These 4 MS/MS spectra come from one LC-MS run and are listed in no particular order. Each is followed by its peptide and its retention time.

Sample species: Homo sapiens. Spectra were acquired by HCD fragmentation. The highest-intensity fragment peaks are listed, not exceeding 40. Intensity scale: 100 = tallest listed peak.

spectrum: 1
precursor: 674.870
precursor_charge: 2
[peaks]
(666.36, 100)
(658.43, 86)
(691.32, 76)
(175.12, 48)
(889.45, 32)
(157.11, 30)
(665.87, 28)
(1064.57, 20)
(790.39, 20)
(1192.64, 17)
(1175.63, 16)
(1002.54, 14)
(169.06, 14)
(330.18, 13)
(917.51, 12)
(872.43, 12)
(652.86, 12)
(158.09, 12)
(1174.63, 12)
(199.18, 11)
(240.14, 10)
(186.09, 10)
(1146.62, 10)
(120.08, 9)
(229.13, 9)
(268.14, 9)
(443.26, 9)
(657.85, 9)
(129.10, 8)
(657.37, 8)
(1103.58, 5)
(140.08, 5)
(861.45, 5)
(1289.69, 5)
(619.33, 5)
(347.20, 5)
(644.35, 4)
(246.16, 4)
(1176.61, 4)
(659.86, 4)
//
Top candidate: RQFSGDVVLTAR 99%
Fragment assignments: 120.08 (immonium F); 157.11 (y1-H2O); 158.09 (y1-NH3); 175.12 (y1); 229.13 (y2-NH3); 246.16 (y2); 268.14 (b2-NH3); 330.18 (y3-NH3); 347.20 (y3); 443.26 (y4-NH3); 658.43 (y6); 665.87 (precursor-H2O(2+)); 666.36 (precursor-NH3(2+)); 691.32 (b6); 790.39 (b7); 861.45 (a8); 872.43 (b8-NH3); 889.45 (b8); 917.51 (y9); 1002.54 (b9); 1064.57 (y10); 1103.58 (b10); 1146.62 (a11); 1174.63 (b11); 1175.63 (b11 13C); 1192.64 (y11)
RT (min): 36.3

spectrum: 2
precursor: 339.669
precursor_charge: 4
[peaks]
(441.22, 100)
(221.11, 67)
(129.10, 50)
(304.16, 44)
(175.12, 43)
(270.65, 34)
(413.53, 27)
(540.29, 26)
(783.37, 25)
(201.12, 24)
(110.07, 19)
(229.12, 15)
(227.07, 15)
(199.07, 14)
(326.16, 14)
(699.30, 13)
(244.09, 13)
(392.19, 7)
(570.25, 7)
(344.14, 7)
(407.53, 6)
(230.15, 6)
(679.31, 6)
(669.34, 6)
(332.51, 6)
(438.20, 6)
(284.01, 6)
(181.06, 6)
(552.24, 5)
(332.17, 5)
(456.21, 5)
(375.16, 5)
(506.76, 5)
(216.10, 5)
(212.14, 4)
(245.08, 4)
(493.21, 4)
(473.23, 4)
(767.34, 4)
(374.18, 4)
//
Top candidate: VEDTKNEVHER 99%
Fragment assignments: 110.07 (immonium H); 175.12 (y1); 201.12 (a2); 212.14 (int. TK-H2O); 216.10 (int. NE-CO); 221.11 (y3(2+)); 227.07 (int. ED-H2O); 229.12 (b2); 230.15 (int. TK); 244.09 (int. NE); 245.08 (int. ED); 270.65 (y4(2+)); 304.16 (y2); 326.16 (y5-H2O(2+)); 344.14 (b3); 392.19 (y6(2+)); 441.22 (y3); 473.23 (int. TKNE); 506.76 (y8(2+)); 540.29 (y4); 669.34 (y5); 783.37 (y6)
RT (min): 22.3

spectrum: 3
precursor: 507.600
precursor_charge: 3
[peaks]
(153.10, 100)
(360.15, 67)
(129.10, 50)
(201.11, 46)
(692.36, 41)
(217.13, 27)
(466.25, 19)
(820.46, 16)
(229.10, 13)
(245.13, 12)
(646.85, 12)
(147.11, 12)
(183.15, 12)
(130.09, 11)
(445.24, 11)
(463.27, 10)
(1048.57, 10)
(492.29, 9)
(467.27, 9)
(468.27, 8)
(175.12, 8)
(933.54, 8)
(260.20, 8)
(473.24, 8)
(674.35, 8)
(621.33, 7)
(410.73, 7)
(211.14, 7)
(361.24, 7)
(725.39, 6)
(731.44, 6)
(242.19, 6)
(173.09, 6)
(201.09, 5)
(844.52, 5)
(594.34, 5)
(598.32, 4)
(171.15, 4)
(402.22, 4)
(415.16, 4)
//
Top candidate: PMPFDIKAEMTLK 99%
Fragment assignments: 129.10 (y1-H2O); 130.09 (y1-NH3); 147.11 (y1); 201.11 (a2); 229.10 (b2); 242.19 (y2-H2O); 260.20 (y2); 360.15 (int. PFD); 361.24 (y3); 402.22 (y7-NH3(2+)); 410.73 (y7(2+)); 467.27 (y8(2+)); 473.24 (int. PFDI); 492.29 (y4); 598.32 (y10(2+)); 621.33 (y5); 646.85 (y11(2+)); 674.35 (y6-H2O); 692.36 (y6); 820.46 (y7); 933.54 (y8); 1048.57 (y9)
RT (min): 48.2

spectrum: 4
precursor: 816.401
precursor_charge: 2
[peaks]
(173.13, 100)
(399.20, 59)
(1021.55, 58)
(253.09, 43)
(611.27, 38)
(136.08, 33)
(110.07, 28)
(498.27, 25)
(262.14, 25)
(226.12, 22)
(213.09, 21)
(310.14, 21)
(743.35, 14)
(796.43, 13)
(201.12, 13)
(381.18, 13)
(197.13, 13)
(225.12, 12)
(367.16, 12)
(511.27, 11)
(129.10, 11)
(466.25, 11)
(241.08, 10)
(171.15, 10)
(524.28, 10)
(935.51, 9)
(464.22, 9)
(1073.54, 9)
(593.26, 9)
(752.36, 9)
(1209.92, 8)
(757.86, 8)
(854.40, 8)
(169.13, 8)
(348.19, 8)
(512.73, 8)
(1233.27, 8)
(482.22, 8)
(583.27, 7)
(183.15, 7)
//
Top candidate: PPDATEPQGQLVHDK 90%
Fragment assignments: 110.07 (immonium H); 129.10 (y1-H2O); 213.09 (int. PD); 226.12 (int. PQ); 253.09 (int. HD); 262.14 (y2); 310.14 (b3); 381.18 (b4); 399.20 (y3); 464.22 (b5-H2O); 482.22 (b5); 498.27 (y4); 511.27 (y9(2+)); 524.28 (int. PQGQL); 583.27 (a6); 593.26 (b6-H2O); 611.27 (b6); 743.35 (b14(2+)); 796.43 (y7); 1021.55 (y9)
RT (min): 52.3